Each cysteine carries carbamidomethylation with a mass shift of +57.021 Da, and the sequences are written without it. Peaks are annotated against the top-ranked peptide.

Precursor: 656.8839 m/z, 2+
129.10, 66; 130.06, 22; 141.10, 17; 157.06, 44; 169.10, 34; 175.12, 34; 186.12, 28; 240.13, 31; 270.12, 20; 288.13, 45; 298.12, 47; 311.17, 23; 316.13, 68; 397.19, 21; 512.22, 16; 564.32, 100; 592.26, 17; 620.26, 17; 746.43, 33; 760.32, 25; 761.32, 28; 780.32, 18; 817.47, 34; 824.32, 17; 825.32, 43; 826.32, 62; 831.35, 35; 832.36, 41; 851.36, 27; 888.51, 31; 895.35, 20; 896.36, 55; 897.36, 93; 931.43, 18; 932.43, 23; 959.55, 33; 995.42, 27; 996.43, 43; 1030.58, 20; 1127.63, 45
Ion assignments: y13++ at 564.32 | y1-H2O at 129.10 | y13 at 1127.63 | b2-NH3 at 169.10 | y9 at 817.47 | y11 at 959.55 | y8 at 746.43 | int. PAA at 240.13 | y10 at 888.51 | b2 at 186.12 | int. PAAA at 311.17 | y12 at 1030.58
ID: GKPAAAAGLSAVATK (good, 90%)
Mods: none; Formula: C57H101N17O18; Calculated mass: 1311.7510 Da; Mass error: +1.7 ppm; Share of listed intensity explained: 34%; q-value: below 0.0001; Protein's organism: Caenorhabditis elegans

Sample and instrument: The material is from Caenorhabditis elegans. The sample: material: embryos; treatment: heat stress (26 °C); extract: GFP-Trap immunoprecipitation. Digested with trypsin. Setup: Orbitrap Exploris 480, HCD.